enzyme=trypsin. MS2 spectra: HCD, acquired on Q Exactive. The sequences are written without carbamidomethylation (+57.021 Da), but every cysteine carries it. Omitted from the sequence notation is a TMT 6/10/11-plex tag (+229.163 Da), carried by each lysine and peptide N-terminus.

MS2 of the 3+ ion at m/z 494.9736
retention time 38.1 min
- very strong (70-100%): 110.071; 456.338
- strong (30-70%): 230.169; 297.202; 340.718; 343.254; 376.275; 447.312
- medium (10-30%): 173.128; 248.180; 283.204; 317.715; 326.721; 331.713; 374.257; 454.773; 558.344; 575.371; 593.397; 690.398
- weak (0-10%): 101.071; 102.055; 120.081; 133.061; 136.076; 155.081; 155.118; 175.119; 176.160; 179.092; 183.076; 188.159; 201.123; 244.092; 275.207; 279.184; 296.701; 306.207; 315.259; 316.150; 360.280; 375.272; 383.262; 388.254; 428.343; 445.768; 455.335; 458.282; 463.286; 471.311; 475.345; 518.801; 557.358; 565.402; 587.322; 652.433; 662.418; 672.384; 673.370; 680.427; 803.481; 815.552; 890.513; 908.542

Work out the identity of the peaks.
376.275 y1; 447.312 y2; 575.371 y3; 690.398 y4; 803.481 y5; 890.513 y6; 343.254 b1; 456.338 b2; 593.397 b3; 297.202 b3++; 680.427 b4; 340.718 b4++; 908.542 b6; 454.773 b6++; 518.801 b7++; 557.358 y3-H2O; 558.344 y3-NH3; 672.384 y4-H2O; 673.370 y4-NH3; 662.418 b4-H2O; 331.713 b4-H2O++; 388.254 b5-H2O++; 315.259 a1; 428.343 a2; 565.402 a3; 652.433 a4; 173.128 SL-CO internal; 201.123 SL internal; 244.092 DQ internal; 316.150 SLD internal; 101.071 immonium Q; 110.071 immonium H; 230.169 whole tag

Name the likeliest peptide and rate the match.
  LLHSLDQAK | 99%

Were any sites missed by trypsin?
No missed sites.

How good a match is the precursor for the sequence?
Theoretical m/z = 494.9730, thus error = +1.2 ppm.